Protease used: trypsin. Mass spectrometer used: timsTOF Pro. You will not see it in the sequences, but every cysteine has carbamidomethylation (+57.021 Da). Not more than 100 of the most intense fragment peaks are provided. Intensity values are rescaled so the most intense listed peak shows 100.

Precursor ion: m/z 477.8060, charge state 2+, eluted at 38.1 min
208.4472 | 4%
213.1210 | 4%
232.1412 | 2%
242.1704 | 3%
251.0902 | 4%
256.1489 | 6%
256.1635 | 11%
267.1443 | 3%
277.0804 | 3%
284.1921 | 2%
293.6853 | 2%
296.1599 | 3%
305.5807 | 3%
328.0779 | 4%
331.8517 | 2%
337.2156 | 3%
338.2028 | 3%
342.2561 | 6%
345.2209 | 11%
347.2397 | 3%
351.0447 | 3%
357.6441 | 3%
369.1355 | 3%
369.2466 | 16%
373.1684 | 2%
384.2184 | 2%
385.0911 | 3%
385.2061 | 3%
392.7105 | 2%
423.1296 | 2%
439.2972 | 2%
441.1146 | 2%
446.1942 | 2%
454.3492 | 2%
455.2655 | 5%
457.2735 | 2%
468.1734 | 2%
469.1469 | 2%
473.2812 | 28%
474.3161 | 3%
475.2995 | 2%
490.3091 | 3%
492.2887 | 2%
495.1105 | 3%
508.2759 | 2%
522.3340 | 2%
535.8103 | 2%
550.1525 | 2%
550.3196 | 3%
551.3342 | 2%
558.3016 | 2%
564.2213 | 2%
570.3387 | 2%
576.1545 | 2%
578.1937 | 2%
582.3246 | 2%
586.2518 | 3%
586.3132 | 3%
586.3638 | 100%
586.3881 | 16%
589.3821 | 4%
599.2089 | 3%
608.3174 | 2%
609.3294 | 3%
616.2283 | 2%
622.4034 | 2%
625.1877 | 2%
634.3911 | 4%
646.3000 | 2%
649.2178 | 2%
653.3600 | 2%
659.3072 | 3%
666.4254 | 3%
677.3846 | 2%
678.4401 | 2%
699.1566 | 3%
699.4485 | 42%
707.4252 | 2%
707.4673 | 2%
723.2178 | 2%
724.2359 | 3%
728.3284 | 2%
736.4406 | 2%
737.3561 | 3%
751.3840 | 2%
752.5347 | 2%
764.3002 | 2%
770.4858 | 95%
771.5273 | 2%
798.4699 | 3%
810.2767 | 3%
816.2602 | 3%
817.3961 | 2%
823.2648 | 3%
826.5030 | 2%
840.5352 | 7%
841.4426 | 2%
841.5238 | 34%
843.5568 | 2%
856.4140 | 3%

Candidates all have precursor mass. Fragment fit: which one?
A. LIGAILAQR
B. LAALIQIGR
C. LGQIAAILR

The peptide is LAALIQIGR (B). Matched b and y fragment ions: 2 for A, 10 for B and 1 for C.

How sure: confident
Fragment matches: y5 586.3638 | y7 770.4858 | y6 699.4485 | y8 841.5238 | y4 473.2812 | b4 369.2466 | b3 256.1635 | y3 345.2209 | y5^2 293.6853 | y2 232.1412